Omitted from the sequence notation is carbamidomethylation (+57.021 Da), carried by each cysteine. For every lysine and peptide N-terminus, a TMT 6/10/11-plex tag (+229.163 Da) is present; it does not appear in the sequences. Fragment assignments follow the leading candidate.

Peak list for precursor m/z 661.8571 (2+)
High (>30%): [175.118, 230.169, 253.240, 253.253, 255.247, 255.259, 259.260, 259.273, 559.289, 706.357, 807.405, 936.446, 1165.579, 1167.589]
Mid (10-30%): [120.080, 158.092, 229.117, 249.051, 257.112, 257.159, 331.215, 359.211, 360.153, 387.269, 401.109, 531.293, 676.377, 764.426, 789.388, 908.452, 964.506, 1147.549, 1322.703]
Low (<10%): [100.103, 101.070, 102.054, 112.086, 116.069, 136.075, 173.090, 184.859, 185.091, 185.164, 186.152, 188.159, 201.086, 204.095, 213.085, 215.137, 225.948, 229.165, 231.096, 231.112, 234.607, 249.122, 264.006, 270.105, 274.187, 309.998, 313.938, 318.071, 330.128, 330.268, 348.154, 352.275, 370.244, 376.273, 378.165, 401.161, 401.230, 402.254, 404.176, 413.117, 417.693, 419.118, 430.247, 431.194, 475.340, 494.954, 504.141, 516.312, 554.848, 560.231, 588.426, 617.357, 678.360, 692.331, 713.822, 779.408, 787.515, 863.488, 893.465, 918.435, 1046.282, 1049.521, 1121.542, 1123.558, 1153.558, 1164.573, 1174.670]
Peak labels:
mz,ion
175.118,y1+ +R
274.187,y2+ +V
387.269,y3+ +L
516.312,y4+ +E
617.357,y5+ +T
764.426,y6+ +F
893.465,y7+ +E
964.506,y8+ +A
359.211,b1+ +E
430.247,b2+ +A
559.289,b3+ +E
706.357,b4+ +F
807.405,b5+ +T
936.446,b6+ +E
1049.521,b7+ +L
158.092,y1-NH3+
257.159,y2-NH3+
370.244,y3-NH3+
789.388,b5-H2O+
918.435,b6-H2O+
331.215,a1+
402.254,a2+
531.293,a3+
678.360,a4+
779.408,a5+
908.452,a6+
1322.703,precursor+
348.154,internal AEF
360.153,internal EFT-H2O
378.165,internal EFT
102.054,immonium E
112.086,immonium R-NH3
120.080,immonium F
230.169,cleaved tag
Rank 1: EAEFTELVR
Estimated probability: 99%
PTMs: only the fixed ones; Formula: C56[13C]4H96N13[15N]O19; Calculated monoisotopic mass: 1321.7081 Da; Error: -6.4 ppm; Bonds covered: 8 of 8; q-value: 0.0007; Measured neutral mass: 1321.700 Da

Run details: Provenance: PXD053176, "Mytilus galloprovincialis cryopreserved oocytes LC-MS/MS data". The sample derives from Mytilus galloprovincialis. The sample: material: oocytes; multiplexed conditions: seawater control, DMSO 1.5 M, ethylene glycol 1.5 M, each cryoprotectant with flash freezing or monitored slow freezing; fraction: 1. Enzyme: trypsin. Run on LTQ Orbitrap Elite.